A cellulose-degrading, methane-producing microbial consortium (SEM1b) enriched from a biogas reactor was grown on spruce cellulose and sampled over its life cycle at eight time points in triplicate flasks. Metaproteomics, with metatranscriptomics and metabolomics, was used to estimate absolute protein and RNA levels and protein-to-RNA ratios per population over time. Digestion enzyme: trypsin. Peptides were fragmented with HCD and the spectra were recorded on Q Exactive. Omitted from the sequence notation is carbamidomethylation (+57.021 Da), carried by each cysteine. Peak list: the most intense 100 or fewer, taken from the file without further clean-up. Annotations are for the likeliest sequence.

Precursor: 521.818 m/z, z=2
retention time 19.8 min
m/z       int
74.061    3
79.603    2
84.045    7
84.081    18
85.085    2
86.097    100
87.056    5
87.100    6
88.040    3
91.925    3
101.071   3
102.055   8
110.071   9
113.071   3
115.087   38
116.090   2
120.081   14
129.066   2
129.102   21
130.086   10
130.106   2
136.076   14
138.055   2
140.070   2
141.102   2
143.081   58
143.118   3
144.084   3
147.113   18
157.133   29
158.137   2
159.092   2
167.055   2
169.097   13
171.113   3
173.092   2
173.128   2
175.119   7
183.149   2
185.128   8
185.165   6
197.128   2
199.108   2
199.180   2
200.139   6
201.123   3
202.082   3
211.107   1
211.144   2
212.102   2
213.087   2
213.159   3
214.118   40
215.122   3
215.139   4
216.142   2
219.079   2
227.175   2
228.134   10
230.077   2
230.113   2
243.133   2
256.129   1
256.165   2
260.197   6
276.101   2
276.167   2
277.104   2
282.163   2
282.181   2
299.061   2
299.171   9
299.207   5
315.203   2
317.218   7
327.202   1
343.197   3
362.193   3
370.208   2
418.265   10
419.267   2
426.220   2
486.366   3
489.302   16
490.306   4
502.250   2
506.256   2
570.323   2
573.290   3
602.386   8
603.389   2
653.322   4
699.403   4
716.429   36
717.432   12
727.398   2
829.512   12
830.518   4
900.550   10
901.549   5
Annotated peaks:
m/z 86.10: immonium L/I
m/z 143.08: b2
m/z 214.12: b3
m/z 115.09: a2
m/z 716.43: y7
m/z 157.13: int AI-CO
m/z 129.10: y1-H2O
m/z 147.11: y1
m/z 84.08: immonium K-NH3
m/z 489.30: y5
m/z 717.43: y7 iso1
m/z 829.51: y8
m/z 418.27: y4
m/z 228.13: int IN
m/z 130.09: y1-NH3
m/z 900.55: y9
m/z 299.17: int AIN
m/z 185.13: int AI
m/z 602.39: y6
m/z 317.22: y3
m/z 200.14: int IN-CO
m/z 87.10: immonium L/I iso1
m/z 260.20: y2
m/z 299.21: y3-H2O
m/z 87.06: immonium N
m/z 901.55: y9 iso1
m/z 830.52: y8 iso1
m/z 490.31: y5 iso1
m/z 699.40: y7-NH3
m/z 74.06: immonium T
m/z 215.12: b3 iso1
m/z 343.20: int IATG
m/z 171.11: int GL
m/z 144.08: b2 iso1
m/z 143.12: int GL-CO
m/z 212.10: int ATG-H2O
m/z 419.27: y4 iso1
m/z 173.09: int AT
m/z 603.39: y6 iso1
m/z 158.14: int AI-CO iso1
m/z 256.17: int AAI
m/z 130.11: y1-H2O iso1
m/z 370.21: int AAIN
m/z 116.09: a2 iso1
m/z 230.11: int ATG
m/z 85.09: immonium K-NH3 iso1
m/z 327.20: b4
Suggested sequence: AAAINIATGLK, 0.99
PTMs: none
Formula: C46H83N13O14
Calculated mass: 1041.6182 Da
Share of listed intensity explained: 76%
Backbone bonds with an ion: 9 of 10
Protein's organism: Acetivibrio thermocellus
Neutral mass: 1041.621 Da
Stretches of unproven order: none